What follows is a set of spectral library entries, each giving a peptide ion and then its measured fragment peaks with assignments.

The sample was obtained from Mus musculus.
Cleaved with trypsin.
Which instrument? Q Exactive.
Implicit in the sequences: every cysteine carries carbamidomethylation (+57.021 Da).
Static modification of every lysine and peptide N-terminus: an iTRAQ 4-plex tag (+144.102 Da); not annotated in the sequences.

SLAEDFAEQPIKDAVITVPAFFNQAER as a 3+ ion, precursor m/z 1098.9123
106.585 6
106.633 8
109.076 7
112.087 7 R-NH3 immonium
117.927 7
120.081 16 F immonium
124.834 7
128.303 7
135.061 8
138.055 9
145.109 37 cleaved tag
155.482 8
163.120 10
169.097 16 int(PA)
175.119 32 y(1)
204.145 15 a(1)
210.285 10
231.340 9
232.141 42 b(1)
263.102 11 int(DF)
286.562 10
291.216 16
345.224 45 b(2)
346.894 10
375.200 11 y(3)
388.267 20 a(3)
414.284 12
416.262 52 b(3)
459.269 14 int(KDA)
463.233 11 int(PAFF)
545.306 22 b(4)
598.369 29 int(PIKD)
614.009 13
617.300 22 y(5)
624.253 12
660.330 91 b(5)
669.406 18 int(PIKDA)
678.572 10
710.408 12
764.368 13 y(6)
768.476 13 int(PIKDAV)
807.399 36 b(6)
867.454 27
878.440 32 b(7)
902.471 18 b(14) 2+
976.029 14
1007.482 22 b(8)
1062.501 12 y(9)-NH3
1079.525 100 y(9)
1135.529 20 b(9)
1178.584 16 y(10)
1188.600 13
1279.638 28 y(11)
1392.737 15 y(12)
1393.723 25
1562.830 14 y(14)
How sure: confident, 99%

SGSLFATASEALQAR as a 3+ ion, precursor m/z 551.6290
102.055 10 E immonium
110.071 6
120.081 58 F immonium
126.055 17
136.076 19
145.097 9 int(AT-CO)
145.109 15 cleaved tag
155.082 9 int(AT-H2O)
158.092 6 y(1)-NH3
167.118 8
173.093 8 int(AT)
175.119 36 y(1)
183.149 7
195.113 10
217.082 9 int(SE)
233.128 21
233.164 7
242.113 6
242.150 6 int(LQ)
246.156 13 y(2)
261.123 13
285.074 9
288.119 9 int(ASE)
291.215 100
302.150 8
348.236 28
357.187 6 y(3)-NH3
358.184 14 b(3)-H2O
374.214 18 y(3)
376.194 20 b(3)
395.714 13
404.299 14
404.718 7
417.236 17
438.284 19
447.188 9
454.254 28
461.284 16 a(4)
461.320 40
471.268 29 b(4)-H2O
487.300 33 y(4)
489.279 78 b(4)
502.780 96
533.291 8
544.241 7
558.336 64 y(5)
576.348 19
608.353 21 a(5)
636.348 73 b(5)
647.385 37
687.378 29 y(6)
707.385 44 b(6)
748.402 13
756.400 6 y(7)-H2O
774.411 82 y(7)
790.422 28 b(7)-H2O
810.451 25
827.435 7 y(8)-H2O
845.448 29 y(8)
891.416 7
907.500 52
928.484 6 y(9)-H2O
946.494 17 y(9)
1004.556 10
How sure: confident, 99%

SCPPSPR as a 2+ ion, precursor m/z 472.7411
102.055 2
110.071 18
112.087 3 R-NH3 immonium
136.075 2
145.108 24 cleaved tag
158.092 6 y(1)-NH3
162.135 2
163.118 21
175.119 20 y(1)
204.145 6 a(1)
212.139 4
214.640 7
228.182 3
231.156 6
232.141 11 b(1)
255.145 11 y(2)-NH3
258.155 3
259.152 34
272.172 6 y(2)
273.053 2
282.144 6 int(PPS)
289.161 2
289.212 3
291.215 23
301.199 2
303.177 2
333.177 2
345.200 11
348.236 7
364.177 9 a(2)
365.699 2
373.195 36
388.267 3
389.219 3
390.221 100
392.172 13 b(2)
396.222 3
397.207 4
423.283 2
428.273 5
431.234 2
432.217 3
456.228 2
456.258 9 y(4)
459.214 3
463.734 3 precursor-H2O 2+
493.276 6
501.253 6
511.302 4
536.282 14 y(5)-NH3
553.309 42 y(5)
568.281 4
594.339 5
595.302 2
595.804 2
646.314 3
655.299 3 b(5)-H2O
673.306 3 b(5)
713.340 18 y(6)
770.358 4 b(6)
782.361 3
799.404 6
800.370 62
801.508 2
How sure: confident, 98%

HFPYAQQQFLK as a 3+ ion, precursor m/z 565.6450
101.071 14 Q immonium
102.055 6
110.071 22 H immonium
120.081 19 F immonium
129.066 6
136.076 43 Y immonium
145.108 25 cleaved tag
158.092 7
163.119 5
175.119 26
183.149 7
185.092 8
200.103 6 int(AQ)
211.144 6
226.119 7
228.183 6
239.114 7
240.098 11
257.125 5 int(QQ)
258.146 5
258.194 6
263.648 6 b(3) 2+
276.167 6
282.168 15 b(1)
291.215 100 y(1)
331.182 15
345.180 7 b(4) 2+
348.236 22
351.178 9
360.199 28
362.252 17
402.247 7
404.299 37 y(2)
419.274 9
420.257 13
429.236 40 b(2)
461.319 6
466.243 6
473.284 7
475.226 11
531.298 6
533.347 6
543.373 6
551.368 27 y(3)
573.291 6
588.311 21
595.285 13
602.359 5
632.413 5
646.310 5
662.402 13 y(4)-NH3
664.306 20
679.428 6 y(4)
682.316 10
689.352 21 b(4)
701.349 14
751.372 13
760.388 12 b(5)
790.461 6 y(5)-NH3
793.436 7
811.343 7
829.354 9
864.456 6
888.450 5 b(6)
How sure: confident, 99%

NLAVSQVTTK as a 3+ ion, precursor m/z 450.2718
101.071 8 Q immonium
110.071 33
120.081 5
133.043 6
136.076 8
145.108 28 cleaved tag
158.092 5
173.128 5 int(VT-CO)
175.119 26
183.113 5 int(VT-H2O)
201.123 6 int(VT)
216.098 8 int(SQ)
228.182 6
244.178 5
246.156 6
255.145 4
259.152 17 b(1)
272.171 5
274.152 4
291.215 87 y(1)
344.241 6 a(2)
361.708 4
362.252 11
372.236 39 b(2)
374.253 5 y(2)-H2O
392.263 48 y(2)
397.723 9
401.264 4
402.247 12
404.299 6
415.279 9 a(3)
419.274 5
421.221 10
422.253 5
431.274 4
441.269 5
443.274 100 b(3)
446.200 8
454.278 10
457.290 7
475.336 7
485.321 6
493.311 65 y(3)
506.311 5
514.348 7 a(4)
518.343 5
527.331 5
534.305 14
542.343 38 b(4)
577.242 5
592.379 15 y(4)
611.364 28 b(5)-H2O
629.374 7 b(5)
646.402 6
654.394 6
655.398 17
657.405 16
678.374 4
703.412 5 y(5)-NH3
739.424 7 b(6)-H2O
754.467 20
755.332 11
756.474 27
757.445 9
How sure: confident, 99%